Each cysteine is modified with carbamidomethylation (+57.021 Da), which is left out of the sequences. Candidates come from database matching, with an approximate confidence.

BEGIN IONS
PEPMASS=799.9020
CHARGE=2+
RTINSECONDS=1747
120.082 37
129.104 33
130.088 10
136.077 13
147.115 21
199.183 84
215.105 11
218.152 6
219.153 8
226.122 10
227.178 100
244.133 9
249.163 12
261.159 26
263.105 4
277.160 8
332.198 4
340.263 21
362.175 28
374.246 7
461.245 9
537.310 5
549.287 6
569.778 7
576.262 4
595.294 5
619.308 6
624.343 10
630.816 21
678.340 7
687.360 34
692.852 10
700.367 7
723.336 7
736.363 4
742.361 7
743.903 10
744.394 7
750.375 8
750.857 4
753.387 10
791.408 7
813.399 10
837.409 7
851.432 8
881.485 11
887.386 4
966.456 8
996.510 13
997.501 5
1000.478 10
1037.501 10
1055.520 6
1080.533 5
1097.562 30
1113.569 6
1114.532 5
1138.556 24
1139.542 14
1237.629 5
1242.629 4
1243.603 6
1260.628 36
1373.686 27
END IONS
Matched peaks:
imm(F) 120.08
y1-H2O 129.10
y1-NH3 130.09
y1 147.12
b2 215.11
y2 218.15
y3 332.20
b3 362.18
b4 461.25
b10++ 569.78
y5 576.26
y11++ 619.31
y12++ 692.85
y6 723.34
y13++ 750.38
y7 851.43
y8 966.46
y9 1037.50
b10 1138.56
y11 1237.63
Call: VDFVTADKFDENAK
Match confidence: 99%
PTMs: none
Share of listed intensity explained: 29%
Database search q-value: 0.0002
From protein: Phosphoglycerate kinase 1 (PGK1, P00558)
Protein positions: 284-297
Measured neutral mass: 1597.789 Da
Order not fixed by the main ion series: none

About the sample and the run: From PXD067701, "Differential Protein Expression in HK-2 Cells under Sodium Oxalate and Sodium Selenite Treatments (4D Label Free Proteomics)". The material is from Homo sapiens. Sample details: strain: HK-2; material: cells. The sample was digested using trypsin. The spectra come from Q Exactive, and fragmentation was by HCD.